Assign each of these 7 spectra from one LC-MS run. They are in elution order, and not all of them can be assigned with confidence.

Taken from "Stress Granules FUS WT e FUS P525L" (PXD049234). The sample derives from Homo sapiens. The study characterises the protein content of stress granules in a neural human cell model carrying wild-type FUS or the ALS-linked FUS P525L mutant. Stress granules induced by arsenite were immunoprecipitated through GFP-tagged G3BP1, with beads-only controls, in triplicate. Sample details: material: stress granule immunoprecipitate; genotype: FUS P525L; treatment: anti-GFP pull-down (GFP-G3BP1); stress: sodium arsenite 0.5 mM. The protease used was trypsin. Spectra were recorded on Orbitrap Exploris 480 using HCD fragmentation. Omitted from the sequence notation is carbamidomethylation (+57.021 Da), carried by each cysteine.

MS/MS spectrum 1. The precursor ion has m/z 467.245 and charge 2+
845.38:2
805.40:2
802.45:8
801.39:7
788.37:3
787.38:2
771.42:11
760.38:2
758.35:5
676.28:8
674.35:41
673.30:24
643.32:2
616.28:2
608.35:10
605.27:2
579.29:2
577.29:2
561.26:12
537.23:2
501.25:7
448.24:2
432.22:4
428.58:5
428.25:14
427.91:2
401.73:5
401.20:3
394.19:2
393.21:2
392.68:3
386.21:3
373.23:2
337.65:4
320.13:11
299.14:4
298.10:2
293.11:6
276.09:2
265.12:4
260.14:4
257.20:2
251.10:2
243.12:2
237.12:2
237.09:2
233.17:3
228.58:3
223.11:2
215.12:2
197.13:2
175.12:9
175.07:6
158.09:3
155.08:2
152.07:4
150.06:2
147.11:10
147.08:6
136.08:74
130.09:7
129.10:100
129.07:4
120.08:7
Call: MKLEQER
ID confidence: 80%
Not ruled out: none of these (20%)
Neutral mass: 932.475 Da
Peak assignments:
m/z 158.09: y1-NH3
m/z 175.12: y1
m/z 243.12: b2-NH3
m/z 260.14: b2
m/z 373.23: b3
m/z 393.21: y6-NH3(2+)
m/z 401.73: y6(2+)
m/z 432.22: y3
m/z 561.26: y4
m/z 674.35: y5
m/z 802.45: y6

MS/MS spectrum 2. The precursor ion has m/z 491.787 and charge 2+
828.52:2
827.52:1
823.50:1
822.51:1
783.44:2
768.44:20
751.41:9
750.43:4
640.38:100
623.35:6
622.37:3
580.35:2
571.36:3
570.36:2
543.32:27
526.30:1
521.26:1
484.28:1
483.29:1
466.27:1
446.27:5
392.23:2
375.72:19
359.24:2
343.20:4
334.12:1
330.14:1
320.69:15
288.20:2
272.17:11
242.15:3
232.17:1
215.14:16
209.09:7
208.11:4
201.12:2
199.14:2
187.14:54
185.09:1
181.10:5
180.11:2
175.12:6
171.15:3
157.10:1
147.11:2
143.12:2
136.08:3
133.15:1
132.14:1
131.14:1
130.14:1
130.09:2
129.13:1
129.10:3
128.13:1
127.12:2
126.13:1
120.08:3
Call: TLQPPSALR
ID confidence: 99%
Not ruled out: none in contention
PTMs: none | Formula: C43H75N13O13 | Share of listed intensity explained: 80% | Neutral mass: 981.559 Da
Peak assignments:
m/z 157.10: int. PS-CO
m/z 175.12: y1
m/z 185.09: int. PS
m/z 187.14: a2
m/z 215.14: b2
m/z 242.15: int. LQ
m/z 272.17: y5(2+)
m/z 288.20: y2
m/z 320.69: y6(2+)
m/z 343.20: b3
m/z 359.24: y3
m/z 375.72: y7-H2O(2+)
m/z 446.27: y4
m/z 466.27: int. PPSAL
m/z 526.30: y5-NH3
m/z 543.32: y5
m/z 622.37: y6-H2O
m/z 623.35: y6-NH3
m/z 640.38: y6
m/z 750.43: y7-H2O
m/z 751.41: y7-NH3
m/z 768.44: y7

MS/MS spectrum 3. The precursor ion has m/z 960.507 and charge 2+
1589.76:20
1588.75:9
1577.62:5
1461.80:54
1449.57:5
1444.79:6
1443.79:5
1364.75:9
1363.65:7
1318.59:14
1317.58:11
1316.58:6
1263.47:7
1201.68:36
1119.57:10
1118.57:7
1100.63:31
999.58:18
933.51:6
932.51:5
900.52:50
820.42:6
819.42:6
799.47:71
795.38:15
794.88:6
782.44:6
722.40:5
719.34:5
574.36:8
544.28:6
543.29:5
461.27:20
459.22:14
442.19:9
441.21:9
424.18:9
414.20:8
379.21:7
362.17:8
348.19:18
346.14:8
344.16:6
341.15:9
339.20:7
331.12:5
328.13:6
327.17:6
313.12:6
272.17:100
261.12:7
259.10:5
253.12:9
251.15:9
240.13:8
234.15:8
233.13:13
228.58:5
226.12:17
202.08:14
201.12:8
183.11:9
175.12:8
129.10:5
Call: LSGSNPYTTVTPQIINSK
ID confidence: 99%
Not ruled out: none in contention
PTMs: none | Formula: C84H138N22O29 | Share of listed intensity explained: 60% | Neutral mass: 1918.999 Da
Peak assignments:
m/z 129.10: y1-H2O
m/z 183.11: b2-H2O
m/z 201.12: b2
m/z 202.08: int. SN
m/z 226.12: int. PQ
m/z 233.13: int. PY-CO
m/z 234.15: y2
m/z 240.13: b3-H2O
m/z 259.10: int. GSN
m/z 261.12: int. PY
m/z 327.17: b4-H2O
m/z 339.20: int. PQI
m/z 344.16: int. PYT-H2O
m/z 346.14: int. SGSN
m/z 348.19: y3
m/z 362.17: int. PYT
m/z 441.21: b5-H2O
m/z 442.19: b5-NH3
m/z 459.22: b5
m/z 461.27: y4
m/z 574.36: y5
m/z 719.34: b7
m/z 722.40: y13-H2O(2+)
m/z 782.44: y7-NH3
m/z 799.47: y7
m/z 900.52: y8
m/z 999.58: y9
m/z 1100.63: y10
m/z 1201.68: y11
m/z 1364.75: y12
m/z 1443.79: y13-H2O
m/z 1444.79: y13-H2O iso1
m/z 1461.80: y13

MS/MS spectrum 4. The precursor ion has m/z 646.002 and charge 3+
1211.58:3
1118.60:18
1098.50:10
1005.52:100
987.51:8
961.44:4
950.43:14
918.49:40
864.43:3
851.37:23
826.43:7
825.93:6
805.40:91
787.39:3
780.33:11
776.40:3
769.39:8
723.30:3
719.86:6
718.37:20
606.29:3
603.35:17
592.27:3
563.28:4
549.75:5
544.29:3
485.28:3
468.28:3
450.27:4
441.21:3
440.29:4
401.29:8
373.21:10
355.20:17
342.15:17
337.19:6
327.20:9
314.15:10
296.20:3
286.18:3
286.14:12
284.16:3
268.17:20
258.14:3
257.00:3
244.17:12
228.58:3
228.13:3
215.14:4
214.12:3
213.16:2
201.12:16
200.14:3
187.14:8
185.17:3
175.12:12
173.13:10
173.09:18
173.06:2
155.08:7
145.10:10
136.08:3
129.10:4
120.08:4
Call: DGIIVNIIHNTSDYHPK
ID confidence: 90%
Not ruled out: none in contention
PTMs: none | Formula: C86H134N24O27 | Share of listed intensity explained: 13% | Neutral mass: 1934.984 Da
Peak assignments:
m/z 129.10: y1-H2O
m/z 136.08: imm(Y)
m/z 173.06: b2
m/z 244.17: y2
m/z 258.14: a3
m/z 286.14: b3
m/z 544.29: y4
m/z 549.75: y9(2+)
m/z 606.29: y10(2+)
m/z 719.86: y12(2+)
m/z 769.39: y13(2+)
m/z 825.93: y14(2+)
m/z 826.43: y14(2+) iso1
m/z 961.44: y8
m/z 1098.50: y9
m/z 1211.58: y10
Likely also present: ATISLSDSDLLR (2+, m/z 645.85): b2 173.09, y1 175.12, b3 286.18, b4 373.21, y3 401.29, y5 603.35, y6 718.37, y7 805.40, y8 918.49, y9 1005.52, y10 1118.60

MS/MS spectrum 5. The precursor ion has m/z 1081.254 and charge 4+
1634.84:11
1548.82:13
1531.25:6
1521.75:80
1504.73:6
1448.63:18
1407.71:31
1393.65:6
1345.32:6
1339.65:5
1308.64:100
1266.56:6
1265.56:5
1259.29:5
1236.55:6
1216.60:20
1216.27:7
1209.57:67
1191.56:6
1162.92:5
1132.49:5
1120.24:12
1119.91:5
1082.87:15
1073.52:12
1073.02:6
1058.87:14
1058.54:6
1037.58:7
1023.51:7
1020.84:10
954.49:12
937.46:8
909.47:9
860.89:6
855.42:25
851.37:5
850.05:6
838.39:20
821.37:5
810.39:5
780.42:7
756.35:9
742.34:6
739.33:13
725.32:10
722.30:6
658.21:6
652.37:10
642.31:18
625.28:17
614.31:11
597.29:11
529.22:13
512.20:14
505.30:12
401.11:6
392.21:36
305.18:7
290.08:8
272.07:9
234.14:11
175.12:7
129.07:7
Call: ECEQECELAITDLESGREDEAGLHQSQAVHGLELEALR
ID confidence: 60%
Not ruled out: none of these (40%)
Neutral mass: 4320.987 Da
Peak assignments:
m/z 175.12: y1
m/z 272.07: b2-H2O
m/z 290.08: b2
m/z 401.11: b3-H2O
m/z 658.21: b5-H2O
m/z 1020.84: y28(3+)
m/z 1037.58: y9
m/z 1058.54: y29(3+)
m/z 1119.91: y31(3+)
m/z 1120.24: y31(3+) iso1
m/z 1162.92: y32(3+)
m/z 1216.27: y33(3+)
m/z 1216.60: y33(3+) iso1
m/z 1259.29: y34(3+)
m/z 1521.75: y28-H2O(2+)

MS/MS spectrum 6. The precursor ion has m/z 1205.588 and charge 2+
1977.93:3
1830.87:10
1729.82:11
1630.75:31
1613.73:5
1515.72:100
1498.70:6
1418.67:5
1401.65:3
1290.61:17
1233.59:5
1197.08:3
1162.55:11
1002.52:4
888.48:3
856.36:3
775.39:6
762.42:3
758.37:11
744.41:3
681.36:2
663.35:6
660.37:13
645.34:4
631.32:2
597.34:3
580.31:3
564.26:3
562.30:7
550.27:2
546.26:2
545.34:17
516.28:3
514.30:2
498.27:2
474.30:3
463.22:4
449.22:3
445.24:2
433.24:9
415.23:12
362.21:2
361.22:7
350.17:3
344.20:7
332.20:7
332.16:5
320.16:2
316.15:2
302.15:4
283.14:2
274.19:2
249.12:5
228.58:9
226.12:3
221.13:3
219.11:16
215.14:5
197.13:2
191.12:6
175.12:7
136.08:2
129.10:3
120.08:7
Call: AFLTFTVDPQGACNLDDALSVR
ID confidence: 99%
Not ruled out: none in contention
PTMs: only the fixed ones | Formula: C105H164N28O35S | Share of listed intensity explained: 88% | Neutral mass: 2409.161 Da
Peak assignments:
m/z 120.08: imm(F)
m/z 175.12: y1
m/z 191.12: a2
m/z 197.13: int. LT-H2O
m/z 215.14: int. LT
m/z 219.11: b2
m/z 221.13: int. TF-CO
m/z 226.12: int. PQ
m/z 249.12: int. TF
m/z 274.19: y2
m/z 283.14: int. PQG
m/z 316.15: int. TVD
m/z 332.16: int. TFT-H2O
m/z 332.20: b3
m/z 344.20: y3-NH3
m/z 350.17: int. TFT
m/z 361.22: y3
m/z 362.21: int. FLT
m/z 415.23: b4-H2O
m/z 433.24: b4
m/z 463.22: int. FTVD
m/z 474.30: y4
m/z 545.34: y5
m/z 562.30: b5-H2O
m/z 580.31: b5
m/z 660.37: y6
m/z 663.35: b6-H2O
m/z 681.36: b6
m/z 758.37: y14(2+)
m/z 762.42: b7-H2O
m/z 775.39: y7
m/z 888.48: y8
m/z 1002.52: y9
m/z 1162.55: y10
m/z 1197.08: prec-NH3(2+)
m/z 1233.59: y11
m/z 1290.61: y12
m/z 1401.65: y13-NH3
m/z 1418.67: y13
m/z 1498.70: y14-NH3
m/z 1515.72: y14
m/z 1613.73: y15-NH3
m/z 1630.75: y15
m/z 1729.82: y16
m/z 1830.87: y17
m/z 1977.93: y18

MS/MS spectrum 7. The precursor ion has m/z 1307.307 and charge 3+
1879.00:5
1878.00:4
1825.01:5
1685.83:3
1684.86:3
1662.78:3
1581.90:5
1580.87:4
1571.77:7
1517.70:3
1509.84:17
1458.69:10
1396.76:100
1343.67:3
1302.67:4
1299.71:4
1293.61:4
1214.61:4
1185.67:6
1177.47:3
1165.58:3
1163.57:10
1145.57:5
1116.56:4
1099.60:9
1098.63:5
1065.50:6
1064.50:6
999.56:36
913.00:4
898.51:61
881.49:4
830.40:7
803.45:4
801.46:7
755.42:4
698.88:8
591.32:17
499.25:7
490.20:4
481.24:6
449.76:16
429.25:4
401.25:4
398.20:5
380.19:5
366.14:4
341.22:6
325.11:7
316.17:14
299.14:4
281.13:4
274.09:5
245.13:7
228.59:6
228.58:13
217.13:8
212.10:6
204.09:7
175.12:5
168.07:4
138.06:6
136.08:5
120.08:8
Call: QLVSCLESFVNQEDSASSNPFALPNSVTPPLPTFAR
ID confidence: 90%
Not ruled out: none in contention
PTMs: only the fixed ones | Formula: C173H267N45O57S | Share of listed intensity explained: 73% | Neutral mass: 3918.899 Da
Peak assignments:
m/z 120.08: imm(F)
m/z 175.12: y1
m/z 212.10: int. NP
m/z 217.13: int. PF-CO
m/z 245.13: int. PF
m/z 281.13: int. SNP-H2O
m/z 299.14: int. SNP
m/z 316.17: int. PFA
m/z 341.22: b3
m/z 398.20: int. PNSV
m/z 429.25: int. PFAL
m/z 449.76: y8(2+)
m/z 490.20: int. SCLE
m/z 499.25: int. PNSVT
m/z 591.32: y5
m/z 698.88: y13(2+)
m/z 755.42: y14(2+)
m/z 801.46: y7
m/z 830.40: b7
m/z 881.49: y8-NH3
m/z 898.51: y8
m/z 913.00: y17(2+)
m/z 999.56: y9
m/z 1064.50: b9
m/z 1065.50: b9 iso1
m/z 1098.63: y10
m/z 1145.57: b10-H2O
m/z 1163.57: b10
m/z 1185.67: y11
m/z 1299.71: y12
m/z 1396.76: y13
m/z 1509.84: y14
m/z 1517.70: b13-NH3
m/z 1580.87: y15
m/z 1825.01: y17
Likely also present: FFQSFSDALIDEDPQAALEELTK (2+, m/z 1307.64): y7 803.45, y10 1099.60, y12 1343.67, y14 1571.77, y15 1684.86